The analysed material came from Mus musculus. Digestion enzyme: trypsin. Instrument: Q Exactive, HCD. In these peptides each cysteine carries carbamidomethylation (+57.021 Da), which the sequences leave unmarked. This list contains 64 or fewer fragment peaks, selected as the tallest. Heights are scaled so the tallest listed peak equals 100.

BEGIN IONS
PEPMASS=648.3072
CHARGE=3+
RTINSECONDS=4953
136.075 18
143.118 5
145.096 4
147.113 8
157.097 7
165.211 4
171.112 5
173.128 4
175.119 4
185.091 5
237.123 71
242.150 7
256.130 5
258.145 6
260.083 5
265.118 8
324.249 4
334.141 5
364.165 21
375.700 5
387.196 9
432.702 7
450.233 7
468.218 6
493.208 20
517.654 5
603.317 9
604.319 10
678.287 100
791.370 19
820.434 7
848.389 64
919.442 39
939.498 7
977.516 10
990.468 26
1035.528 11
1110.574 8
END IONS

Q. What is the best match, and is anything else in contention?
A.
- TYSIGVCTAAAGLGQEGCK 99%

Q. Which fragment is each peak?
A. imm Y = 136.075, internal IG-28 = 143.118, y(1) = 147.113, internal GV = 157.097, internal IG = 171.112, a(2) = 237.123, internal AGL = 242.150, internal SIG = 258.145, b(2) = 265.118, b(3)-18 = 334.141, y(3) = 364.165, y(4) = 493.208, b(6)-18 = 603.317, y(6) = 678.287, y(7) = 791.370, y(8) = 848.389, y(10) = 990.468

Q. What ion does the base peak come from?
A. The signal at m/z 678.287 is annotated y(6): the last 6 residues (GQEGCK), charge 1+.

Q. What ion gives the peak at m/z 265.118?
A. The identity of the m/z 265.118 peak is b(2): the first 2 residues (TY), charge 1+.